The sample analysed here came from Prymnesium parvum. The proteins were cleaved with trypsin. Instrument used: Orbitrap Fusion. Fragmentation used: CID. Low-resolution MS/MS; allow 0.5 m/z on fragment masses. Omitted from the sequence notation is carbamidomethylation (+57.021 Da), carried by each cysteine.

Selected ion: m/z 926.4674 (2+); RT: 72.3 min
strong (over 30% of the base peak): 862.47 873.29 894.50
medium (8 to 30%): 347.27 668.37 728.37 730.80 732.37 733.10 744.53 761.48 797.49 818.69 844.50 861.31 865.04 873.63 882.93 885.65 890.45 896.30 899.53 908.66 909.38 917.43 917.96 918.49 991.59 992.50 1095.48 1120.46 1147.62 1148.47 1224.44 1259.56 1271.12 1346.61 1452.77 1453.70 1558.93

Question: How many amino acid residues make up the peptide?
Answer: Residues: 18.

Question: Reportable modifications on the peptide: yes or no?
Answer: Yes, it carries oxidation on M17.

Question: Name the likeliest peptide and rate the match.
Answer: SGVGVSSMGVMKPELVM[+15.9949]K, 99%

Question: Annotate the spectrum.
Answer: [(732.37, "y6"), (861.31, "b10"), (882.93, "y17²⁺"), (917.43, "precursor-H2O²⁺"), (991.59, "y8"), (992.50, "b11"), (1120.46, "b12"), (1147.62, "y10"), (1148.47, "y10+i"), (1346.61, "b14"), (1452.77, "y13"), (1453.70, "y13+i"), (1558.93, "b16")]

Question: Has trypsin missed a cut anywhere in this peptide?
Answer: The peptide contains none.

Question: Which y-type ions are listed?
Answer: y6, y8, y10, y13 and y17.

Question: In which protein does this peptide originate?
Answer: V-type proton ATPase proteolipid subunit (AB1Y20_009433, A0AB34K3X4), residues 36 to 53.

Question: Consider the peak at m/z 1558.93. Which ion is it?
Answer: Ion: b16. m/z: 1558.93. Corresponds to the first 16 residues (SGVGVSSMGVMKPELV), charge 1+.